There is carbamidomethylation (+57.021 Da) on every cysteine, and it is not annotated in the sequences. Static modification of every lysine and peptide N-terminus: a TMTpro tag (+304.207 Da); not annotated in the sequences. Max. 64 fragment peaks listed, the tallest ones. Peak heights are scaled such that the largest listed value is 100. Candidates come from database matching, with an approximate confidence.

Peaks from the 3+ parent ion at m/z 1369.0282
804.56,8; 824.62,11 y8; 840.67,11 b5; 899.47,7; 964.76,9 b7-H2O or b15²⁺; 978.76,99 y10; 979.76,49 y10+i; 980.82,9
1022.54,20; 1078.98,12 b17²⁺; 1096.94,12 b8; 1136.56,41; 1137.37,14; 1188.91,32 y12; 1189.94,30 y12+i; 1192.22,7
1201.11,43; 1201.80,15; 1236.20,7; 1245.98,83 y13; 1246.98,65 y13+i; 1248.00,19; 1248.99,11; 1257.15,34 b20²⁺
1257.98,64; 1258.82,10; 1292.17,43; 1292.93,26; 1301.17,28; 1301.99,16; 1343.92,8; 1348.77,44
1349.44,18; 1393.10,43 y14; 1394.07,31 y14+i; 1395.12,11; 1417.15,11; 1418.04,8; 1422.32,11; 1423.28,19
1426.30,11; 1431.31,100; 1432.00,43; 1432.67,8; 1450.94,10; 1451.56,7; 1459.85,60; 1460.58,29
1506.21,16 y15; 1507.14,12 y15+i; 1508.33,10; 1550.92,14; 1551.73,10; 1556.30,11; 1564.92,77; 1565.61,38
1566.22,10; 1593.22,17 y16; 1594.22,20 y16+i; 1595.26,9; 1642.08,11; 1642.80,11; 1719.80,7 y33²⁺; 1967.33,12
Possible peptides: {"LLHGDAANCPSLENMDLDELSLFGPLPGPGPALVDR": "90%"}
Monoisotopic mass: 4104.0621 Da | Intensity explained: 37% | Backbone bonds with an ion: 11 of 35 | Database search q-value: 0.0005 | Protein match: Cytohesin-interacting protein (CYTIP, O60759) | Position in protein: 202-237 | Taxon: Homo sapiens | Order taken from the database: L1-H3, G4-D5, A6-N8, C9-L17, D18-L20, P25-L26, P27-G28, P29-R36

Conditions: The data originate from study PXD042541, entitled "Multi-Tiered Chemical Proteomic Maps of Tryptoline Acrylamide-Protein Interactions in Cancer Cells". Sampled organism(s): Homo sapiens. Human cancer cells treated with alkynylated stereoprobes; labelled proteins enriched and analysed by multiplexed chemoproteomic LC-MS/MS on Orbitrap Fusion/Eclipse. The sample: strain: Ramos; material: cells. Digestion of the proteins employed trypsin. Precursors were fragmented using CID. Fragment m/z values are accurate only to about 0.5.